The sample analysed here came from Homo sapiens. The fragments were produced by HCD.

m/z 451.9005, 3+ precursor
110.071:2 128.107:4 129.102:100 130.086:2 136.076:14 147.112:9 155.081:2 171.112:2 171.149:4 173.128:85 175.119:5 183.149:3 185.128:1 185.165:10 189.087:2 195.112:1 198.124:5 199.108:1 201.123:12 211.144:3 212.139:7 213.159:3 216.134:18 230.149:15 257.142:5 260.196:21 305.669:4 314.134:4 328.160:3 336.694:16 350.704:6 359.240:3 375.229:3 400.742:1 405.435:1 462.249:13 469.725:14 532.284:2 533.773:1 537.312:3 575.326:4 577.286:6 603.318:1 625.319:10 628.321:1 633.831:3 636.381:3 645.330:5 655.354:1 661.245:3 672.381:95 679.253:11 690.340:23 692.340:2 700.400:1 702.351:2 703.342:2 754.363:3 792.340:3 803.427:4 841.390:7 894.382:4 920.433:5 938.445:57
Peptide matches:
1) SLSKPSEYSDLK	0.99
Source protein: Serine/threonine-protein kinase PAK 5 (PAK5, Q9P286) | Protein positions: 205-216 | Protein's organism: Homo sapiens | Observed mass: 1352.680 Da | Order not fixed by the main ion series: S9-D10
Annotated peaks: 147.112 (y1); 260.196 (y2); 462.249 (y4); 625.319 (y5); 754.363 (y6); 841.390 (y7); 938.445 (y8); 469.725 (y8++); 533.773 (y9++); 577.286 (y10++); 633.831 (y11++); 201.123 (b2); 129.102 (y1-H2O); 130.086 (y1-NH3); 920.433 (y8-H2O); 173.128 (a2); 314.134 (internal PSE); 679.253 (internal PSEYSD); 136.076 (imm(Y))